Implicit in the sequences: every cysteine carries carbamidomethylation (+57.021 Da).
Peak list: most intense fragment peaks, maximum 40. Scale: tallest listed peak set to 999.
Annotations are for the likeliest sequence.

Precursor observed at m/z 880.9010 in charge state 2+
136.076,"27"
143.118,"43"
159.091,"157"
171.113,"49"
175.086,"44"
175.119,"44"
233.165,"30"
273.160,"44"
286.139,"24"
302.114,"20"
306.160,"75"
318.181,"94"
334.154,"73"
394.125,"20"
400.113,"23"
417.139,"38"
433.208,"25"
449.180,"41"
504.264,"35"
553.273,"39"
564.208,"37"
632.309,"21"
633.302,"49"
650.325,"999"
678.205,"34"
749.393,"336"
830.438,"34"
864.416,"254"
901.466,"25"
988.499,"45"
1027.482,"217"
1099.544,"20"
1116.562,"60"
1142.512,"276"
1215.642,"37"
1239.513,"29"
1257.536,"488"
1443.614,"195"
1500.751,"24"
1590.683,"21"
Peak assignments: 175.119: y1, 553.273: y5, 650.325: y6, 749.393: y7, 864.416: y8, 1027.482: y9, 1142.512: y10, 1257.536: y11, 1443.614: y12, 1590.683: y13, 171.113: b2, 318.181: b3, 504.264: b4, 632.309: y6-H2O, 633.302: y6-NH3, 143.118: a2, 302.114: internal WD, 306.160: internal FW-CO, 334.154: internal FW, 394.125: internal DDY, 417.139: internal WDD, 449.180: internal FWD, 564.208: internal FWDD, 136.076: immonium Y, 159.091: immonium W
Peptide matches:
* GLFWDDYDVPGGTYR (99%)
PTMs: none
Theoretical neutral mass: 1759.7842 Da
Share of listed intensity explained: 88%
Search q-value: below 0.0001
Protein: Luciferase-like domain-containing protein (SMACR_08553, A0A8S9A1G6)
Residues: 436-450

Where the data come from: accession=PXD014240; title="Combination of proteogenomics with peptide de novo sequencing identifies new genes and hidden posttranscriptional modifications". The sample was prepared from Sordaria macrospora. enzyme=trypsin.